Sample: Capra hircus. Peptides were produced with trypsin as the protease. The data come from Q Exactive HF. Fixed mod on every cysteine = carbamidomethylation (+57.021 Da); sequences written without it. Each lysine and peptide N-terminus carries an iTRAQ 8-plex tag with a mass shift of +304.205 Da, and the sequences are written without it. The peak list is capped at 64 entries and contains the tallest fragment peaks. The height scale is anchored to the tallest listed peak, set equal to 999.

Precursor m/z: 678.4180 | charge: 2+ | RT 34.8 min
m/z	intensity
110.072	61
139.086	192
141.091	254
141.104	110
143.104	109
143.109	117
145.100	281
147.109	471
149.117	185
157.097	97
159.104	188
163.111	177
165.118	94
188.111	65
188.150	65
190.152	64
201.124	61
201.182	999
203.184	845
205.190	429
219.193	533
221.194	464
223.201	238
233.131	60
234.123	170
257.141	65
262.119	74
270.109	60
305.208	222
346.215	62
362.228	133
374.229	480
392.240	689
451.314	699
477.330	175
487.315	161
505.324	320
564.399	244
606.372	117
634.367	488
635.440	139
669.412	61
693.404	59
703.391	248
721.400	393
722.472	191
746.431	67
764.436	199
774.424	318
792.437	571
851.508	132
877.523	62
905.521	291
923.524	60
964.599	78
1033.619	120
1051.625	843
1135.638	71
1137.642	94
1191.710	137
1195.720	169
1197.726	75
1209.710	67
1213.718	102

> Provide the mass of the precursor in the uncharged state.
By the relation M = (m/z − 1.00728) × 2, M is 1354.821 Da.

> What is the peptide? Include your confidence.
SLESALK
Estimated probability: 0.99

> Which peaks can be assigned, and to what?
m/z 451.314: y1 +K
m/z 564.399: y2 +L
m/z 635.440: y3 +A
m/z 722.472: y4 +S
m/z 851.508: y5 +E
m/z 964.599: y6 +L
m/z 392.240: b1 +S
m/z 505.324: b2 +L
m/z 634.367: b3 +E
m/z 721.400: b4 +S
m/z 792.437: b5 +A
m/z 905.521: b6 +L
m/z 487.315: b2-H2O
m/z 703.391: b4-H2O
m/z 774.424: b5-H2O
m/z 477.330: a2
m/z 606.372: a3
m/z 693.404: a4
m/z 764.436: a5
m/z 877.523: a6
m/z 669.412: p-H2O^2

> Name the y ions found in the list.
y1, y2, y3, y4, y5 and y6.

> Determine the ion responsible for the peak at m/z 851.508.
The peak at m/z 851.508 is y5: the last 5 residues (ESALK), charge 1+.

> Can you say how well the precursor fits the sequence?
Computed m/z 678.4213, giving -4.9 ppm error.

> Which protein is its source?
Actin-related protein 2/3 complex subunit (A0A8C2Y2V2), residues 383 to 389; the same sequence is also encoded elsewhere (other genes: 1).